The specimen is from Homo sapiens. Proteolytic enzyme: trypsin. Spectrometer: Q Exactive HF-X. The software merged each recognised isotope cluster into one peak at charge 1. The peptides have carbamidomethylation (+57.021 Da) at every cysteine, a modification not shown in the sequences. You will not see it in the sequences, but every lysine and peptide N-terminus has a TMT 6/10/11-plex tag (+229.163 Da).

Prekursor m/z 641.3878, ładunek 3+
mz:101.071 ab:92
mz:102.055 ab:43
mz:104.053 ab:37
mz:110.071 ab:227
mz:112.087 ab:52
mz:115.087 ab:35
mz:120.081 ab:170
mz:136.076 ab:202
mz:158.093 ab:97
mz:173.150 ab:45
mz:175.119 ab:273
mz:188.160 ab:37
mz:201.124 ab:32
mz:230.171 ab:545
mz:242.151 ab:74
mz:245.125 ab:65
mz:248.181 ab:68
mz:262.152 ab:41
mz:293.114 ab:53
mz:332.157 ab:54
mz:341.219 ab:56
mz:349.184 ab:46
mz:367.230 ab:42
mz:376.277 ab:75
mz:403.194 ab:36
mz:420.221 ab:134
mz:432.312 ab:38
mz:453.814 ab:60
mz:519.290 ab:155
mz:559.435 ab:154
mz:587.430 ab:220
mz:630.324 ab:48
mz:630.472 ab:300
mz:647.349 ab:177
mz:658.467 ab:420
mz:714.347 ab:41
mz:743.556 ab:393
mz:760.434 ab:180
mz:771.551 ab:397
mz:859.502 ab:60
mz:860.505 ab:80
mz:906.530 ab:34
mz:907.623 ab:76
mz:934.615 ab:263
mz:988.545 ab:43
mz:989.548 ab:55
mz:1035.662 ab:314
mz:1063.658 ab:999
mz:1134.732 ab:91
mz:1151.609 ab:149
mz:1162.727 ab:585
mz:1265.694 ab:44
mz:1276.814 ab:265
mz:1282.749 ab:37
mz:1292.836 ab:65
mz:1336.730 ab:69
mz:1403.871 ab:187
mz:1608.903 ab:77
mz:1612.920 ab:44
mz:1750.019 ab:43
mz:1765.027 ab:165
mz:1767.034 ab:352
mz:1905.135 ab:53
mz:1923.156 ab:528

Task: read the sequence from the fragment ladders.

The precursor sits at m/z 641.3878 with charge 3+, so the neutral mass is 1921.142 Da.

y ladder as read from the C-terminus, with water plus a proton (19.018) as the base:
y1 175.119: +156.101 = R
y2 262.152: +87.033 = S
y3 349.184: +87.032 = S
y4 420.221: +71.037 = A
y5 519.290: +99.069 = V
y6 647.349: +128.059 = Q
y7 760.434: +113.085 = L/I
y8 859.502: +99.068 = V
y9 988.545: +129.043 = E
y10 1151.609: +163.064 = Y
From: last y ion; to: whole peptide (MH+); difference: 770.54 = a gap of unknown composition

b series from the N-terminal end, starting value H+ (1.007):
b1 587.430: +586.423 = K(+229.16) with the terminal +229.16
b2 658.467: +71.037 = A
b3 771.551: +113.084 = L/I
b4 934.615: +163.064 = Y
b5 1063.658: +129.043 = E
b6 1162.727: +99.069 = V
b8 1403.871: +241.144 = perhaps L/I + Q (order unknown)

Calculated mass 1921.140 Da; matched peptide KAIYEVLQVASSR. The ladders do not distinguish L from I.

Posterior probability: 99%
Annotated peaks: y1 at 175.119; y2 at 262.152; y3 at 349.184; y4 at 420.221; y5 at 519.290; y6 at 647.349; y7 at 760.434; y8 at 859.502; y9 at 988.545; y10 at 1151.609; b1 at 587.430; b2 at 658.467; b3 at 771.551; b4 at 934.615; b5 at 1063.658; b6 at 1162.727; b8 at 1403.871; y1-NH3 at 158.093; y2-NH3 at 245.125; y3-NH3 at 332.157; y4-NH3 at 403.194; y6-NH3 at 630.324; a1 at 559.435; a2 at 630.472; a3 at 743.556; a5 at 1035.662; a6 at 1134.732; LQ internal at 242.151; YE internal at 293.114; VLQ internal at 341.219; Q immonium at 101.071; E immonium at 102.055; R-NH3 immonium at 112.087; Y immonium at 136.076; intact tag at 230.171